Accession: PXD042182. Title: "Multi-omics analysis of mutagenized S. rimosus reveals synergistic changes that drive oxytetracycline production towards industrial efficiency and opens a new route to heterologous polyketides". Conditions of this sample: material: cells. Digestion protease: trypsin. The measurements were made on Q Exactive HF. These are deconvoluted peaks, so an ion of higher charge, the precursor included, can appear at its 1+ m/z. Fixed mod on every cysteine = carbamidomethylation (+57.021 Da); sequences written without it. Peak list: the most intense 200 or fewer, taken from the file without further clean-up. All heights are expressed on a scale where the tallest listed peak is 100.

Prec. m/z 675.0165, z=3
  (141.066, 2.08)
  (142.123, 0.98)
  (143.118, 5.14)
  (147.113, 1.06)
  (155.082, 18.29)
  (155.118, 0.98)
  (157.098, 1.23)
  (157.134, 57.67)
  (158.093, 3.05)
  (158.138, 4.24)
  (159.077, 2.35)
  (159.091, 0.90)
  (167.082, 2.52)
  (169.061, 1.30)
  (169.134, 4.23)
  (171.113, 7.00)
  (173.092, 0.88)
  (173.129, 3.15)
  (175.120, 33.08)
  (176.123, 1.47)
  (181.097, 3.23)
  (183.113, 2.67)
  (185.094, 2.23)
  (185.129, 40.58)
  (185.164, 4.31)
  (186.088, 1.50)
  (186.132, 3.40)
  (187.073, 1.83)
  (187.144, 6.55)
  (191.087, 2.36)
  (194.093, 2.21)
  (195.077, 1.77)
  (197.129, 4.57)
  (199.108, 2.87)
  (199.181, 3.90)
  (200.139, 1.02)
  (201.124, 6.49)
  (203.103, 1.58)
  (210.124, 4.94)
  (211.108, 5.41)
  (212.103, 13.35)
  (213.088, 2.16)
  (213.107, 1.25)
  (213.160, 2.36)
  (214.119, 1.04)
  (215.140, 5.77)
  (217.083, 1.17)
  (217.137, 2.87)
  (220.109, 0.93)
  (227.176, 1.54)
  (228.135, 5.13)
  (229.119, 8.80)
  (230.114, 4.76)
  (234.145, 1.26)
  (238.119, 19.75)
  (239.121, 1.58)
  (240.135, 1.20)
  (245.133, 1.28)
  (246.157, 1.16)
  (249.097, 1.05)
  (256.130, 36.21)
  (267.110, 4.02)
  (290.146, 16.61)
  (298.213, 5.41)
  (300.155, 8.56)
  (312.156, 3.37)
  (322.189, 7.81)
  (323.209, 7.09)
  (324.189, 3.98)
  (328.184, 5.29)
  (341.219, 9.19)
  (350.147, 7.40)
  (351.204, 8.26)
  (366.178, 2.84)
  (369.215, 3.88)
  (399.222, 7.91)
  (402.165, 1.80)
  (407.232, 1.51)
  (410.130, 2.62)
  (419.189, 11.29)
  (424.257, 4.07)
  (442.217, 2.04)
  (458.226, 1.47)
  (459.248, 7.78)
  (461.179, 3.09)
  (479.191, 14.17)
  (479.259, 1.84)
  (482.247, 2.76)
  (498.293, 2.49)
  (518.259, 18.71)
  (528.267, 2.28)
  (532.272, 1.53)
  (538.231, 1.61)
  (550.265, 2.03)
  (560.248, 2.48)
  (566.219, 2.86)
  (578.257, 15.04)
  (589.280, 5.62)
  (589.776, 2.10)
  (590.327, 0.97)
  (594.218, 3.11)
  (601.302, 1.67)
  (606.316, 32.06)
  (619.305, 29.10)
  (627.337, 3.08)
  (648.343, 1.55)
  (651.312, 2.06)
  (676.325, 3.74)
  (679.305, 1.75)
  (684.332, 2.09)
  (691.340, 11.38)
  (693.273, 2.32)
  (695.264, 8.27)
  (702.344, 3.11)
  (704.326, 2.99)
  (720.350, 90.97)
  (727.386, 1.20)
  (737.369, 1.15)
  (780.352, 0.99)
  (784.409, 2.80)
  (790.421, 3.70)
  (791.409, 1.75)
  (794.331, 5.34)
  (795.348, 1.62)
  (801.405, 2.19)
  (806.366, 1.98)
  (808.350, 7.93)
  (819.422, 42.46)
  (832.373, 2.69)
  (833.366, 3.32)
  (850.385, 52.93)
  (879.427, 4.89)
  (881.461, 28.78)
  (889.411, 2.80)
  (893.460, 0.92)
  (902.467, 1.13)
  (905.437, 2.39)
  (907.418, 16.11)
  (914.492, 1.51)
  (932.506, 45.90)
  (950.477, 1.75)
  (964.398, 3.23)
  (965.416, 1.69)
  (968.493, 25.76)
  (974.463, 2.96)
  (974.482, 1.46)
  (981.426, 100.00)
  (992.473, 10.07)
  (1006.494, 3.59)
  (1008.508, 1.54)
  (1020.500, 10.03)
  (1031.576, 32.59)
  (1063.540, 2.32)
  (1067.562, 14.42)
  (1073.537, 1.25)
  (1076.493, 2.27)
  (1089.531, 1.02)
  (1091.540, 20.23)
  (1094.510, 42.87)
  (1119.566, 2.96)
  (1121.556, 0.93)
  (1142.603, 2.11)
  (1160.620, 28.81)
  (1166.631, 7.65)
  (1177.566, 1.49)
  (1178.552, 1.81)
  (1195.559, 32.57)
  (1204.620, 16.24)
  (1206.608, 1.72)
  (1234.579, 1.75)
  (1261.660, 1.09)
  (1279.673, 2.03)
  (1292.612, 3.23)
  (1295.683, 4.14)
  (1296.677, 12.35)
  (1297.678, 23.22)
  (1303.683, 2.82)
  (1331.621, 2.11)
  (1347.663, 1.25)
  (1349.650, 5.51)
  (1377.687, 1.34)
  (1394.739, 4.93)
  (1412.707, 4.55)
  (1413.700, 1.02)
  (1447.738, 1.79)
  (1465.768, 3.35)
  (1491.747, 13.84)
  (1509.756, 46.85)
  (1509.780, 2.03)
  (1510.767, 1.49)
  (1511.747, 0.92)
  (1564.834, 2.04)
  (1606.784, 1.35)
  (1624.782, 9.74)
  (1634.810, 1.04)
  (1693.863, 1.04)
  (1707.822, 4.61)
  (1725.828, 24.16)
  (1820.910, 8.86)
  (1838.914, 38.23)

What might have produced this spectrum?
ALLTDPDHEVLVTTVEDR [near certain, 99%]

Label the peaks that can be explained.
157.134 a(2); 158.093 y(1)-NH3; 158.138 a(2)+i; 173.129 int(VT-CO); 175.120 y(1); 176.123 y(1)+i; 183.113 int(VT-H2O); 185.094 int(DP-CO); 185.129 b(2); 185.164 int(VL-CO); 186.132 b(2)+i; 187.144 int(LT-CO); 197.129 int(LT-H2O); 199.181 int(LL-CO); 201.124 int(VT); 203.103 int(TT); 211.108 int(EV-H2O); 213.088 int(DP); 213.160 int(VL); 215.140 int(LT); 217.083 int(TD); 227.176 int(LL); 229.119 int(EV); 249.097 int(HE-H2O); 267.110 int(HE); 290.146 y(2); 298.213 b(3); 350.147 int(PDH); 366.178 int(HEV); 402.165 y(3)-NH3; 419.189 y(3); 479.191 int(PDHE); 479.259 int(HEVL); 518.259 y(4); 578.257 int(PDHEV); 619.305 y(5); 691.340 int(PDHEVL); 702.344 y(6)-H2O; 720.350 y(6); 801.405 y(7)-H2O; 819.422 y(7); 914.492 y(8)-H2O; 932.506 y(8); 974.463 b(9)-H2O; 992.473 b(9); 1031.576 y(9); 1063.540 a(10); 1073.537 b(10)-H2O; 1091.540 b(10); 1142.603 y(10)-H2O; 1160.620 y(10); 1204.620 b(11); 1279.673 y(11)-H2O; 1297.678 y(11); 1303.683 b(12); 1412.707 y(12); 1413.700 y(12)+i; 1491.747 y(13)-H2O; 1509.756 y(13); 1510.767 y(13)+i; 1606.784 y(14)-H2O; 1624.782 y(14); 1707.822 y(15)-H2O; 1725.828 y(15); 1820.910 y(16)-H2O; 1838.914 y(16)

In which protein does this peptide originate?
Methoxymalonate biosynthesis protein (SRIMR7_12715, A0ABY3YZ74), residues 234 to 251.

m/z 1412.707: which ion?
m/z 1412.707 represents y(12), namely the last 12 residues (DHEVLVTTVEDR), charge 1+.

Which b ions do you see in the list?
b2, b3, b9, b10, b11 and b12.

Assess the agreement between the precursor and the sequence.
theoretical_mz=675.0163; error=+0.4 ppm.